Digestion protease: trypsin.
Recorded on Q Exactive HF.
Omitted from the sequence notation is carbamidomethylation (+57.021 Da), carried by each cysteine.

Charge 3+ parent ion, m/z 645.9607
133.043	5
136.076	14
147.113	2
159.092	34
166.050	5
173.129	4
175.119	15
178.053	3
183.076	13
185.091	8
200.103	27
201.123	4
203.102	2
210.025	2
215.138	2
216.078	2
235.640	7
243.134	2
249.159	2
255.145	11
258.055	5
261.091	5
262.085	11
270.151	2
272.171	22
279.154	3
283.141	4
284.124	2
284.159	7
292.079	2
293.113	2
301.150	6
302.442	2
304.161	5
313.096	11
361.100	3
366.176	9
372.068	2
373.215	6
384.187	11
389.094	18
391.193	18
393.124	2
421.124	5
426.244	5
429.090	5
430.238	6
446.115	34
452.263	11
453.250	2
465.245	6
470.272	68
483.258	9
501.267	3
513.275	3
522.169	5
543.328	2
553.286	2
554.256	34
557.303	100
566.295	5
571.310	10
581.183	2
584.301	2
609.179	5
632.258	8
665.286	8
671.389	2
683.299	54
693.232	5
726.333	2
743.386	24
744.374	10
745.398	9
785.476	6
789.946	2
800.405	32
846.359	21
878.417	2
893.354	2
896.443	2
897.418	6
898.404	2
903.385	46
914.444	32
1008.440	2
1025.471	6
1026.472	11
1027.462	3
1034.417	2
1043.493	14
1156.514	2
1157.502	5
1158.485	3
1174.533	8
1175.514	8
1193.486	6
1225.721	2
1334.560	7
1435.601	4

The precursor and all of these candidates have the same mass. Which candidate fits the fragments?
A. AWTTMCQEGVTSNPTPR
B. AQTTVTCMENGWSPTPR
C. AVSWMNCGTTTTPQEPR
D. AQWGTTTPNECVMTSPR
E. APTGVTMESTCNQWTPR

B
Matched b and y ion counts: 5 for A, 18 for B, 3 for C, 3 for D and 3 for E.

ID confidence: 99%
Assignments: 175.119 y1; 272.171 y2; 373.215 y3; 470.272 y4; 235.640 y4²⁺; 557.303 y5; 279.154 y5²⁺; 743.386 y6; 800.405 y7; 914.444 y8; 1043.493 y9; 1174.533 y10; 1334.560 y11; 1435.601 y12; 200.103 b2; 301.150 b3; 501.267 b5; 1193.486 b11; 255.145 y2-NH3; 452.263 y4-H2O; 453.250 y4-NH3; 270.151 y5-H2O²⁺; 896.443 y8-H2O; 897.418 y8-NH3; 1025.471 y9-H2O; 1026.472 y9-NH3; 1156.514 y10-H2O; 1157.502 y10-NH3; 183.076 b2-NH3; 283.141 b3-H2O; 284.124 b3-NH3; 384.187 b4-H2O; 483.258 b5-H2O; 584.301 b6-H2O; 173.129 internal TV-CO; 185.091 internal SP; 201.123 internal TV; 203.102 internal TT; 261.091 internal ME; 262.085 internal TC; 292.079 internal CM; 393.124 internal TCM; 421.124 internal CME; 522.169 internal TCME; 133.043 imm. C(cam); 159.092 imm. W